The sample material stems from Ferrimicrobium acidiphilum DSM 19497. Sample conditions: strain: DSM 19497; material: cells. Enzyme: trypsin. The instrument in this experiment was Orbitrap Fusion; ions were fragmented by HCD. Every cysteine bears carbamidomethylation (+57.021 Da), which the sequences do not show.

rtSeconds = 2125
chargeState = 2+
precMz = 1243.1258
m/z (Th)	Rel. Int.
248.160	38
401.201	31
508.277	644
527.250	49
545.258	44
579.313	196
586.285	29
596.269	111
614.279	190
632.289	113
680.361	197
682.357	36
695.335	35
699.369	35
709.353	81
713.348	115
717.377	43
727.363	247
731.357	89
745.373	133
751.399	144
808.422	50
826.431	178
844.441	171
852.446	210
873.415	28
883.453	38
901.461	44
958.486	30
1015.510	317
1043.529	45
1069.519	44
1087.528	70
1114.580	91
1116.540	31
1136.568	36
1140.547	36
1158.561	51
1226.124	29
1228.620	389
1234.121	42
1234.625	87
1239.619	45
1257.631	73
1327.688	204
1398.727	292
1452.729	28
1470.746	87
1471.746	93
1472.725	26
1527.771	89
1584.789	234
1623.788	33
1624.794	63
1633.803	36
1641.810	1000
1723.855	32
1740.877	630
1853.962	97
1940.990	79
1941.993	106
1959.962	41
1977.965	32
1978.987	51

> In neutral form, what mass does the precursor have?
Subtract 1.00728 from the m/z and multiply the result by 2: 2484.237 Da.

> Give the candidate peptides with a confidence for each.
ITADGSSIVGGQ(deam)AVNVYTATAPYTK
How sure: 99%

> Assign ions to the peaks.
248.160 [y2] | 508.277 [y4] | 579.313 [y5] | 680.361 [y6] | 751.399 [y7] | 852.446 [y8] | 1015.510 [y9] | 1114.580 [y10] | 1228.620 [y11] | 1327.688 [y12] | 1398.727 [y13] | 1527.771 [y14] | 1584.789 [y15] | 1641.810 [y16] | 1740.877 [y17] | 1853.962 [y18] | 1940.990 [y19] | 401.201 [b4] | 545.258 [b6] | 632.289 [b7] | 745.373 [b8] | 844.441 [b9] | 901.461 [b10] | 958.486 [b11] | 1087.528 [b12] | 1158.561 [b13] | 1257.631 [b14] | 1470.746 [b16] | 1633.803 [b17] | 1977.965 [b21] | 1623.788 [y16-H2O] | 1624.794 [y16-NH3] | 1723.855 [y17-NH3] | 527.250 [b6-H2O] | 614.279 [b7-H2O] | 727.363 [b8-H2O] | 826.431 [b9-H2O] | 883.453 [b10-H2O] | 1069.519 [b12-H2O] | 1140.547 [b13-H2O] | 1239.619 [b14-H2O] | 1452.729 [b16-H2O] | 1959.962 [b21-H2O] | 717.377 [a8] | 1234.121 [parent-H2O++] | 1234.625 [parent-H2O++ isotope] | 1471.746 [b16 isotope] | 1941.993 [y19 isotope]

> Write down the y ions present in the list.
y2, y4, y5, y6, y7, y8, y9, y10, y11, y12, y13, y14, y15, y16, y17, y18 and y19.

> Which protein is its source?
Transposase DDE domain-containing protein (FEAC_29680, A0A0D8FSU1), residues 315 to 339 (not unique: other genes encoding it, 1).